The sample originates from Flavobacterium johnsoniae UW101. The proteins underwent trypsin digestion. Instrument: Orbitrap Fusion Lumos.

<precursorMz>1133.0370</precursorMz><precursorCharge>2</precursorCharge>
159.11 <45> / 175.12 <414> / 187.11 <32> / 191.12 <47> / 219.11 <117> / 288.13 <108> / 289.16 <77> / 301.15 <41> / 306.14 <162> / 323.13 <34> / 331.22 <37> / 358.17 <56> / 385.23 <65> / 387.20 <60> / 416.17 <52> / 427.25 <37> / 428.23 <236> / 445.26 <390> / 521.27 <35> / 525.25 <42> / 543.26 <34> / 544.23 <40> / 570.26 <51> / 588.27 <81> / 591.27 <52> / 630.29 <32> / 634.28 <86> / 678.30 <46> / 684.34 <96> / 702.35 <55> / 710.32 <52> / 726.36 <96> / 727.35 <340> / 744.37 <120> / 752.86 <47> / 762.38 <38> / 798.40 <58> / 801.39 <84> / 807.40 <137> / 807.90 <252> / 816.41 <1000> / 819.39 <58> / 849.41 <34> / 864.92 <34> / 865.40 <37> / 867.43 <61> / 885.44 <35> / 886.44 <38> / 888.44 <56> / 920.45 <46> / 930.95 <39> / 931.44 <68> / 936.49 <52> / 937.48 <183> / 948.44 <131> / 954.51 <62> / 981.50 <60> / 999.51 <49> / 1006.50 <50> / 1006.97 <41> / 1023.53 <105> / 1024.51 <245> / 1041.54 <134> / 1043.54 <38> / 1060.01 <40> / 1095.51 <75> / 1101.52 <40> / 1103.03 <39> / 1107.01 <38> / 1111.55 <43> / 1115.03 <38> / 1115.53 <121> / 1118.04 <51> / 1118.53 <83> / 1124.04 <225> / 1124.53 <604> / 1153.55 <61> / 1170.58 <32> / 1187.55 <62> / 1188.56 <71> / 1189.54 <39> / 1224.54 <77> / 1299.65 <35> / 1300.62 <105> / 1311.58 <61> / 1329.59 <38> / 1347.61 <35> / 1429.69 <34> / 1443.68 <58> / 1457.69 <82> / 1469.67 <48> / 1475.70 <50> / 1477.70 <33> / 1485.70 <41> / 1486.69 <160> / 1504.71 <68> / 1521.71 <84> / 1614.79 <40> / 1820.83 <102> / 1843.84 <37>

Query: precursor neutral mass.
2264.059 Da, which is the difference m/z − 1.00728 multiplied by 2.

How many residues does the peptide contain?
Residue count: 20.

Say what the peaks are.
y1 at 175.12, y2 at 331.22, y3 at 445.26, y6 at 744.37, y8 at 954.51, y9 at 1041.54, y10 at 1170.58, y14(2+) at 816.41, y16(2+) at 930.95, b2 at 219.11, b3 at 306.14, b6 at 634.28, b7 at 762.38, b8 at 819.39, b9 at 948.44, b10 at 1095.51, b11 at 1224.54, b12 at 1311.58, b14 at 1521.71, b17 at 1820.83, y3-H2O at 427.25, y3-NH3 at 428.23, y4-NH3 at 543.26, y5-NH3 at 630.29, y6-H2O at 726.36, y6-NH3 at 727.35, y8-H2O at 936.49, y8-NH3 at 937.48, y9-H2O at 1023.53, y9-NH3 at 1024.51, y10-NH3 at 1153.55, y11-NH3 at 1300.62, y13-H2O at 1485.70, y13-NH3 at 1486.69, y14-NH3 at 1614.79, y14-H2O(2+) at 807.40, y14-NH3(2+) at 807.90, y15-NH3(2+) at 865.40, y16-NH3 at 1843.84, b3-H2O at 288.13, b4-H2O at 387.20, a2 at 191.12, a9 at 920.45, p-H2O(2+) at 1124.04, p-NH3(2+) at 1124.53, int SV-CO at 159.11, int SV at 187.11, int SVN at 301.15, int NDK at 358.17, int SVND at 416.17, int PSDNR at 570.26

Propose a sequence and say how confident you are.
FASVNDKGEFESPIPSDNRR - high